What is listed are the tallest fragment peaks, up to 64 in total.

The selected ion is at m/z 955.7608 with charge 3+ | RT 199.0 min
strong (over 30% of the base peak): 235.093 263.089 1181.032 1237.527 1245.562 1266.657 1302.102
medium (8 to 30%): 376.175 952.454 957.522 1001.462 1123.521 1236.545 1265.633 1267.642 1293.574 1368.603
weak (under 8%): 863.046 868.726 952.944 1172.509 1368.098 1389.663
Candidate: MMLEDNLDEHIEHFDRYMLGKND 90%
Modifications: none; Formula: C122H185N33O41S3; Calculated monoisotopic mass: 2864.2568 Da; Precursor mass error: +1.3 ppm; Explained intensity: 76%; Backbone bonds with an ion: 6 of 22; Taxon: Pseudomonas putida; Observed mass: 2864.261 Da; Order not fixed by the main ion series: N6-D8, E9-G20, K21-D23
Interpreted peaks: y15++ 952.454 | y18++ +NLD 1123.521 | y19++ +D 1181.032 | y21++ +LE 1302.102 | b2 +MM 263.089 | b3 +L 376.175 | b20++ 1245.562 | y16-NH3++ 1001.462 | y19-NH3++ 1172.509 | y21-NH3++ 1293.574 | b20-H2O++ 1236.545 | a2 235.093

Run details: This sample is of Pseudomonas putida KT2440 origin. The sample: strain: PaW85 (KT2440 isogenic); material: whole cells; genotype: truA deletion; medium: M9 glucose + casamino acids; time: mid-log phase. The proteins had been digested by trypsin. The peptides were measured on LTQ Orbitrap XL.